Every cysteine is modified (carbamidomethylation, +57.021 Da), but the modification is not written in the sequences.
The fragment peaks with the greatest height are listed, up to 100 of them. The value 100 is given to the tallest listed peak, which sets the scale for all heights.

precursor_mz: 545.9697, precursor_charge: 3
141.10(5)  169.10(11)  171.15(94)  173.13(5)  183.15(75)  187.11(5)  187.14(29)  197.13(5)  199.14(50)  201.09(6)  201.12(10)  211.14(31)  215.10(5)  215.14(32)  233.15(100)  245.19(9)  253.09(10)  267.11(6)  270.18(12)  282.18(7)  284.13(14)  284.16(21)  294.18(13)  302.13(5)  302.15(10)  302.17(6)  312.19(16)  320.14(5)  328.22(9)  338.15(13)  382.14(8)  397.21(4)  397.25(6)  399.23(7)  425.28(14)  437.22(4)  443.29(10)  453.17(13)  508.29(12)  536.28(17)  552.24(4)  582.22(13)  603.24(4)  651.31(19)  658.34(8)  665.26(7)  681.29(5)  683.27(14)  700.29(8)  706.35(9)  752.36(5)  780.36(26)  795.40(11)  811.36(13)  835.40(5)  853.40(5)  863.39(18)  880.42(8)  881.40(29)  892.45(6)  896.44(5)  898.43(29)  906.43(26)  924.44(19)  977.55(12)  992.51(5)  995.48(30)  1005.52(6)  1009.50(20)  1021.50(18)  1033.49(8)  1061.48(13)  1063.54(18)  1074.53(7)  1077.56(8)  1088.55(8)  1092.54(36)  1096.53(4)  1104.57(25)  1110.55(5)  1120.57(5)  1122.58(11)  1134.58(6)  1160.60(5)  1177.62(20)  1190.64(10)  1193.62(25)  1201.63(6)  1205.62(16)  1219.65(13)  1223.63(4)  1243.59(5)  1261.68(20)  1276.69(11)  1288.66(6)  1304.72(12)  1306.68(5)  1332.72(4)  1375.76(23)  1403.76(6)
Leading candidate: VVAEHDETKLAPITL
Assignment confidence: 0.99
Chemical formula: C73H122N18O24
Monoisotopic mass: 1634.8879 Da
Precursor error: -0.4 ppm
Bonds covered: 11 of 14
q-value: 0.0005
Source protein: Probable electron transfer flavoprotein subunit alpha, mitochondrial (F27D4.1, Q93615)
Residues: 25-39
Protein's organism: Caenorhabditis elegans
Observed mass: 1634.887 Da
Identified fragments:
m/z 233.15: y2
m/z 171.15: a2
m/z 199.14: b2
m/z 215.14: y2-H2O
m/z 881.40: b8
m/z 780.36: b7
m/z 1104.57: b10-H2O
m/z 1193.62: b11
m/z 1375.76: a13
m/z 1009.50: b9
m/z 651.31: b6
m/z 863.39: b8-H2O
m/z 536.28: b5
m/z 312.19: internal PIT
m/z 425.28: y4-H2O
m/z 294.18: internal PIT-H2O
m/z 338.15: internal AEH
m/z 453.17: internal AEHD
m/z 270.18: b3
m/z 508.29: a5
m/z 1122.58: b10
m/z 443.29: y4
m/z 328.22: y3-H2O
m/z 382.14: internal EHD
m/z 282.18: internal LAP
m/z 399.23: b4
m/z 1403.76: b13
m/z 853.40: a8
m/z 752.36: a7
m/z 320.14: internal AEH-H2O
m/z 437.22: internal VAEH

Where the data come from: Organism: Caenorhabditis elegans. Conditions of this sample: strain: syp-4::ha(ie29); gfp::cosa-1(meIs8); genotype: HA-tagged SYP-4, GFP-tagged COSA-1; material: meiotic nuclei from germline; time: young adult (48 hours after L1); medium: peptone-enriched nematode growth medium with E. coli OP50; treatment: bait: anti-HA antibody (SYP-4::HA); extract: anti-HA immunoprecipitation, in-gel digestion. The peptides result from digestion with chymotrypsin.